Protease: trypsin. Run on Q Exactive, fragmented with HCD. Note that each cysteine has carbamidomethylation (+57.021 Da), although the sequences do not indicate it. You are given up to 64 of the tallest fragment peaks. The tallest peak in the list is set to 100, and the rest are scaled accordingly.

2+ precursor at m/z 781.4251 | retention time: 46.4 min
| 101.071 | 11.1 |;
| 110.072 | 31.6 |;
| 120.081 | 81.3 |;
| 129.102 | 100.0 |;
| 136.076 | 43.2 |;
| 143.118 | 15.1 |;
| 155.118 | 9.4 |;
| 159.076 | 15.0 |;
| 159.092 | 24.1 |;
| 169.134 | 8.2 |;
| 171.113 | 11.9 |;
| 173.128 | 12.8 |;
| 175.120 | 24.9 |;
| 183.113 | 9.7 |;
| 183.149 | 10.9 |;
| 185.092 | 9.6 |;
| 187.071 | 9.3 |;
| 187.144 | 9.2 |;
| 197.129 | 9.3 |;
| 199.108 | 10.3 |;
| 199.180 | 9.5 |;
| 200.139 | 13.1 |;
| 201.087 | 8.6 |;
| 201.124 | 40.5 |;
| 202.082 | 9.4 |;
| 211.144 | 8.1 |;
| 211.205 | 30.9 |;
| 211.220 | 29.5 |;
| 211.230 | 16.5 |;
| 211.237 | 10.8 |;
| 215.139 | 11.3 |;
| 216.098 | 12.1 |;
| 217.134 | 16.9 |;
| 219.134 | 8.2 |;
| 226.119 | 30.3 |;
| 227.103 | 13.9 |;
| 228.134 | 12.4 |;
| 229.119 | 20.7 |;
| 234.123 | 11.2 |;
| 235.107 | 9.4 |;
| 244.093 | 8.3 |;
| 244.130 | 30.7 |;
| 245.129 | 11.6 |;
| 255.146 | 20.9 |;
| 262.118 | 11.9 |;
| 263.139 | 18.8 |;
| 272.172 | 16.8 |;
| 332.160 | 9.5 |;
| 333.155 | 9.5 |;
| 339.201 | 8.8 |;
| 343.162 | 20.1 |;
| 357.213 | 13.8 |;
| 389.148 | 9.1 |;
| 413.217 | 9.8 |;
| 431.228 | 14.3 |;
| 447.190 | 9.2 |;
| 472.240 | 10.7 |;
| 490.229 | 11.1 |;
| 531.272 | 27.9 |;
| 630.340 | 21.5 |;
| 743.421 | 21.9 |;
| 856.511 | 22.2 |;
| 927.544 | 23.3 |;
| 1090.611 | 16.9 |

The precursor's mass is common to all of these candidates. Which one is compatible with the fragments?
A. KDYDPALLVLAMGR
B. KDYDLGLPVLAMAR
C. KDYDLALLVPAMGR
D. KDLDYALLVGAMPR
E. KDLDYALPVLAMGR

D, sequence KDLDYALLVGAMPR.

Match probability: 99%
Peak annotations: 175.120 -> y1; 272.172 -> y2; 531.272 -> y5; 630.340 -> y6; 743.421 -> y7; 856.511 -> y8; 927.544 -> y9; 1090.611 -> y10; 244.130 -> b2; 357.213 -> b3; 472.240 -> b4; 255.146 -> y2-17; 226.119 -> b2-18; 227.103 -> b2-17; 339.201 -> b3-18; 228.134 -> int VGA; 136.076 -> Imm-Y